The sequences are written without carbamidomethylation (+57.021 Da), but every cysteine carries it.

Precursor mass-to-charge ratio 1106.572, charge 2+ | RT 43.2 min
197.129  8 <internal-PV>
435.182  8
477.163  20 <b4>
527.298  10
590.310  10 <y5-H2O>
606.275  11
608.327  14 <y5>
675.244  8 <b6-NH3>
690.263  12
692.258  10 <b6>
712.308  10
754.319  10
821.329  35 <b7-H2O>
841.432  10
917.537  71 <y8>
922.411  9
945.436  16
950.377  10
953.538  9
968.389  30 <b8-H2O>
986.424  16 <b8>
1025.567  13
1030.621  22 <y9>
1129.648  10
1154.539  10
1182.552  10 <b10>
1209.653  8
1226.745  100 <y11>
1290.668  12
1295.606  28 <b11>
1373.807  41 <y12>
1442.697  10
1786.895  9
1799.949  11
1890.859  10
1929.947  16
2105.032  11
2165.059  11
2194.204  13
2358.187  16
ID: SQNM(ox)NTFFPVIPVIFNVTK
Probability correct: 90%
Molecular formula: C103H158N24O28S
Calculated mass: 2211.1398 Da
Intensity explained: 61%
Observed mass: 2211.129 Da
Stretches of unproven order: S1-M4, N5-T6, P9-V10, P12-I14, F15-K19

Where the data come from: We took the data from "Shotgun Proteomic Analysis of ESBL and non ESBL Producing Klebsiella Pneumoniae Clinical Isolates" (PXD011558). Taxonomy: Klebsiella pneumoniae subsp. pneumoniae KP5-1. Enzyme: trypsin. Data acquired on TripleTOF 5600.